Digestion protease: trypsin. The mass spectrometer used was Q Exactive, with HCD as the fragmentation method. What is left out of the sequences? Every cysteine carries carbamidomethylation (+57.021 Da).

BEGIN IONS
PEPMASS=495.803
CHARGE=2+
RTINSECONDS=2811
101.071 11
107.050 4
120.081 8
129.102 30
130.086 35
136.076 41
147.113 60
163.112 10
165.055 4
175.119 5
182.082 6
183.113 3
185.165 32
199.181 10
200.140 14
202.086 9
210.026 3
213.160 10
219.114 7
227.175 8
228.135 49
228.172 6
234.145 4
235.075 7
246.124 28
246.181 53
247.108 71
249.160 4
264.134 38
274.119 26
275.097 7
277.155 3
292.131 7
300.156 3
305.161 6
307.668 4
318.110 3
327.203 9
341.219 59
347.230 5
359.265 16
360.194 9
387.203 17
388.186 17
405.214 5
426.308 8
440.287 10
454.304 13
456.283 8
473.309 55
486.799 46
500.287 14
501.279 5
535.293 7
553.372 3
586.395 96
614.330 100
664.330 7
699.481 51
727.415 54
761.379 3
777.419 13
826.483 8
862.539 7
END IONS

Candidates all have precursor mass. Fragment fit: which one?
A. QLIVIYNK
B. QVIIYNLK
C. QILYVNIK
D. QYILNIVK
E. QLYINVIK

Candidate D, QYILNIVK. b and y ions with a match: 3 for A, 5 for B, 3 for C, 9 for D and 6 for E.

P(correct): 0.99
Fragment ions: 614.33 is b5-H2O, 586.40 is y5, 147.11 is y1, 341.22 is internal ILN, 473.31 is y4, 727.42 is b6-H2O, 246.18 is y2, 699.48 is y6, 228.14 is internal LN, 486.80 is prec-H2O 2+, 136.08 is Y immonium, 264.13 is a2, 130.09 is y1-NH3, 185.17 is internal IV-CO, 129.10 is y1-H2O, 274.12 is b2-H2O, 388.19 is b3-NH3, 387.20 is b3-H2O, 359.27 is y3, 500.29 is b4-H2O, 200.14 is internal LN-CO, 454.30 is internal ILNI, 101.07 is a1, 199.18 is internal IL-CO, 213.16 is internal IV, 440.29 is internal LNIV, 327.20 is internal NIV, 456.28 is y4-NH3, 227.18 is internal IL, 826.48 is b7-H2O, 862.54 is y7, 292.13 is b2, 228.17 is y2-H2O, 501.28 is b4-NH3, 405.21 is b3, 249.16 is internal YI-CO, 277.16 is internal YI